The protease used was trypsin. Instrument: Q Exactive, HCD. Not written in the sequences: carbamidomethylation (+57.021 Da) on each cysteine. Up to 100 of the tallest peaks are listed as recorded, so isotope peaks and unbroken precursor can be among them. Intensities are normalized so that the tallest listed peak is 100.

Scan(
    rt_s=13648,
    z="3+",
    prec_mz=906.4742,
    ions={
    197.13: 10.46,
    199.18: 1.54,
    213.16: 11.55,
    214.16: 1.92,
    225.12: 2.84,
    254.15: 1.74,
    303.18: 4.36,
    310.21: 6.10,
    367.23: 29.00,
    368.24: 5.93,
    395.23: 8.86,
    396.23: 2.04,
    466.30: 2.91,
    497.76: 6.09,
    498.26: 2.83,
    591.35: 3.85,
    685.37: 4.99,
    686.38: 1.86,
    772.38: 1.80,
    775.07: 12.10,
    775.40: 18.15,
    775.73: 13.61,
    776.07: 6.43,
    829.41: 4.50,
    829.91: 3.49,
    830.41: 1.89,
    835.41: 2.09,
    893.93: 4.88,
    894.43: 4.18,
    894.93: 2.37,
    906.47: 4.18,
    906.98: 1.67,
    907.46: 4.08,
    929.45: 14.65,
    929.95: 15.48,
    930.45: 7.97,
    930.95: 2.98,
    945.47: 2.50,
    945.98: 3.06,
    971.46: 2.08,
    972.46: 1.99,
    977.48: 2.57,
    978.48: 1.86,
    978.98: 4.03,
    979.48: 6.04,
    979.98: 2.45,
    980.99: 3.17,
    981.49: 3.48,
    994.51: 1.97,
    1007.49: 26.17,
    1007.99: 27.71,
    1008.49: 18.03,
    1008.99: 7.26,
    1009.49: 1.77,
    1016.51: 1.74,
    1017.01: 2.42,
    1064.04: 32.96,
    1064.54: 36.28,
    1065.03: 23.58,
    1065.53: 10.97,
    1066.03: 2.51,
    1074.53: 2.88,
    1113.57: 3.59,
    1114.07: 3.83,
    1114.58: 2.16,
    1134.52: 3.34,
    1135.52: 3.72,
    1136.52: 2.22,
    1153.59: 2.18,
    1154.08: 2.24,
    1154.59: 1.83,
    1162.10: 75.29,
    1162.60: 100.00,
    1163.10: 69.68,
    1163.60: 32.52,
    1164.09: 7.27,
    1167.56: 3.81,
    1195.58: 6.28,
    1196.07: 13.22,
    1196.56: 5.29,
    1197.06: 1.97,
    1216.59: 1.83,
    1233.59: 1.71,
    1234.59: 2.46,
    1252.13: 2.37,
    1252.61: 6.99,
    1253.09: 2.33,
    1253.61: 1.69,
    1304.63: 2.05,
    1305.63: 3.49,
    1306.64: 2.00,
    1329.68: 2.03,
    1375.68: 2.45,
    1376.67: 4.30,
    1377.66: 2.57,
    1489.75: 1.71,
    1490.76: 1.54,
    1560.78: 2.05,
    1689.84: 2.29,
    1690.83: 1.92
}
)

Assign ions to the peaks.
197.13 a2, 213.16 int(VL), 214.16 int(VL) iso1, 225.12 b2, 254.15 a3, 303.18 y2, 310.21 int(IPV), 367.23 a4, 368.24 a4 iso1, 395.23 b4, 396.23 b4 iso1, 466.30 int(PVLGV), 497.76 y8++, 498.26 y8++ iso1, 591.35 b6, 685.37 y5, 686.38 y5 iso1, 772.38 y13++, 829.41 y14++, 829.91 y14++ iso1, 830.41 y14++ iso2, 893.93 y15++, 894.43 y15++ iso1, 894.93 y15++ iso2, 906.47 p+++, 929.45 y16++, 929.95 y16++ iso1, 930.45 y16++ iso2, 930.95 y16++ iso3, 977.48 y8-NH3, 978.48 y8-NH3 iso1, 978.98 y17++, 979.48 y17++ iso1, 979.98 y17++ iso2, 994.51 y8, 1007.49 y18++, 1007.99 y18++ iso1, 1008.49 y18++ iso2, 1008.99 y18++ iso3, 1064.04 y19++, 1064.54 y19++ iso1, 1065.03 y19++ iso2, 1065.53 y19++ iso3, 1113.57 y20++, 1114.07 y20++ iso1, 1114.58 y20++ iso2, 1153.59 y21-NH3++, 1154.08 y21-NH3++ iso1, 1154.59 y21-NH3++ iso2, 1162.10 y21++, 1162.60 y21++ iso1, 1163.10 y21++ iso2, 1163.60 y21++ iso3

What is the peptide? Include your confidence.
1. [-17.0265]-QLGIPVLGVAENMSAFIPPDRPEQR: 0.99